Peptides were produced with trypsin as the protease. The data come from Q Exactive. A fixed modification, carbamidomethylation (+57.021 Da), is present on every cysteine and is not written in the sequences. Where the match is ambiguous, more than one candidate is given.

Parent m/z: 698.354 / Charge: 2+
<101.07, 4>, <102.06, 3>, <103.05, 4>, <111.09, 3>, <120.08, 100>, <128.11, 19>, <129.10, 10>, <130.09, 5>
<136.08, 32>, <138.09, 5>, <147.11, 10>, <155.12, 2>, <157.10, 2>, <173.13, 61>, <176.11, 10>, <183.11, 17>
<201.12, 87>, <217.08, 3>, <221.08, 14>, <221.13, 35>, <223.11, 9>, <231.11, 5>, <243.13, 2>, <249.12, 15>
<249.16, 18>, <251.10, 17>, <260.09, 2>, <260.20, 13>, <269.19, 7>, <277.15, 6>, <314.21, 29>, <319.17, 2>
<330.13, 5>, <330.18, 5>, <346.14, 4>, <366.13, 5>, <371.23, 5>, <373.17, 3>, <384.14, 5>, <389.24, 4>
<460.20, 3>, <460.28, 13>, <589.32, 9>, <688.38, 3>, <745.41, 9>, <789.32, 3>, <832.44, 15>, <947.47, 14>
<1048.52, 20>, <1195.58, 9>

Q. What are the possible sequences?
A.
* VTFTDSGVEAELK	near certain

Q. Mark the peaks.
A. {"Imm-E": 102.06, "Imm-F": 120.08, "y1-18": 129.10, "y1-17": 130.09, "y1": 147.11, "GV internal": 157.10, "a2": 173.13, "b2-18": 183.11, "b2": 201.12, "TD internal": 217.08, "TF-28 internal": 221.13, "TF-18 internal": 231.11, "EL internal": 243.13, "TF internal": 249.12, "DSG internal": 260.09, "y2": 260.20, "EAE internal": 330.13, "b3-18": 330.18, "y3-18": 371.23, "SGVE internal": 373.17, "y3": 389.24, "y4": 460.28, "y5": 589.32, "y6": 688.38, "y7": 745.41, "y8": 832.44, "y9": 947.47, "y10": 1048.52, "y11": 1195.58}

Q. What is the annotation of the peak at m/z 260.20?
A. The ion observed at m/z 260.20 is y2. It represents the last 2 residues (LK), charge 1+.

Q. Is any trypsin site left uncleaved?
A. No missed sites.